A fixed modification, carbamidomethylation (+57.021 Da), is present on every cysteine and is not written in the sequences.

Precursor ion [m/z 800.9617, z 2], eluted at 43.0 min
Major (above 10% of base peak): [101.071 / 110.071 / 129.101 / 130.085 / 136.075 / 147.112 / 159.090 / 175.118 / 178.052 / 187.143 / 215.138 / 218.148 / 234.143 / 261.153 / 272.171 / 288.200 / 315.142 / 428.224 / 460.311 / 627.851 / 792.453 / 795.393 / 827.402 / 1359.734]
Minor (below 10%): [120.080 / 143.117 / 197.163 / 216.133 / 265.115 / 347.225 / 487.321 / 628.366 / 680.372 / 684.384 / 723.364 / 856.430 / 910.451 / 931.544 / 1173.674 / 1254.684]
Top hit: KLADLESREVLLSK
Chance of being right: 99%
Calculated mass: 1599.9196 Da | Precursor error: -6.7 ppm | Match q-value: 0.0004 | Taxon: Streptomyces coelicolor | Residues whose order the peaks leave open: K1-L2, A3-D4, L5-E6, S7-V10
Fragment matches:
ion	m/z
y1-H2O	129.101
y1	147.112
y2	234.143
y1-NH3	130.085
b11²⁺	627.851
y12	1359.734
p-NH3²⁺	792.453
y4	460.311
y3	347.225
y10	1173.674
b11	1254.684
b12²⁺	684.384
y2-H2O	216.133
y8	931.544
y12²⁺	680.372

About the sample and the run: Organism: Streptomyces coelicolor A3(2). Experimental condition: strain: A3(2); material: 70S ribosome fraction; genotype: wblC deletion mutant; treatment: tetracycline; dose: 0.25 µg/ml; time: 2 h. Digestion: trypsin. Peptides were fragmented with HCD and the spectra were recorded on Q Exactive.